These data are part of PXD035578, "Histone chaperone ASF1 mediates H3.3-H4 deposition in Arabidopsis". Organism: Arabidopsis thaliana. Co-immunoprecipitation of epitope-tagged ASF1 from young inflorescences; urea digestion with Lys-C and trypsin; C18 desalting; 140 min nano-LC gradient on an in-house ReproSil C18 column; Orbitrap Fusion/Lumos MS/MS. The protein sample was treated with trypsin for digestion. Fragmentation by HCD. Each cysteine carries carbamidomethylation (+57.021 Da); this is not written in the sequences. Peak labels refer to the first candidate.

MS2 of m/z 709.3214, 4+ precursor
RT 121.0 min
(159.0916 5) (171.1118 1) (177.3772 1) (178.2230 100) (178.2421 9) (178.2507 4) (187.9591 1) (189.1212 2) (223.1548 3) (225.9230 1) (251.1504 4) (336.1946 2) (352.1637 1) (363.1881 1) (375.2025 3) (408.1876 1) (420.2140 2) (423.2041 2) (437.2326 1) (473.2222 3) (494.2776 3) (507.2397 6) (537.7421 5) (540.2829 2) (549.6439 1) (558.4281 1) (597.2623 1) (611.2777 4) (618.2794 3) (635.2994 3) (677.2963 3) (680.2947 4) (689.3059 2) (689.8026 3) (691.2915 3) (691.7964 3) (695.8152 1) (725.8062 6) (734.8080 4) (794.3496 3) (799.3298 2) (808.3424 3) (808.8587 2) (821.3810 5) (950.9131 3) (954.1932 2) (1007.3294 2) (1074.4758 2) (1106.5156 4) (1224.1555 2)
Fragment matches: y3+ +SEK = 363.19, y4+ +G = 420.21, y5+ +S = 507.24, y6+ +Q = 635.30, y7+ +W = 821.38, y10+ +GDL = 1106.52, b2+ +HL = 251.15, b3+ +W = 437.23, b7++ = 473.22, b8+ +E = 1074.48, b8++ = 537.74, b9++ +F = 611.28, b10++ +C = 691.29, b11++ +S = 734.81, b12++ +F = 808.34, b15++ +IGD = 950.91, y6-NH3+ = 618.28, b11-H2O++ = 725.81, b12-H2O++ = 799.33, a2+ = 223.15, imm. W = 159.09, b10++ isotope = 691.80
Candidate: HLWQNEHEFCSFIGDLWQSGSEK (0.99)
Mods: only the fixed ones
Calculated monoisotopic mass: 2833.2555 Da
Error: +0.4 ppm
Share of listed intensity explained: 32%
Cleavages seen: 15 of 22
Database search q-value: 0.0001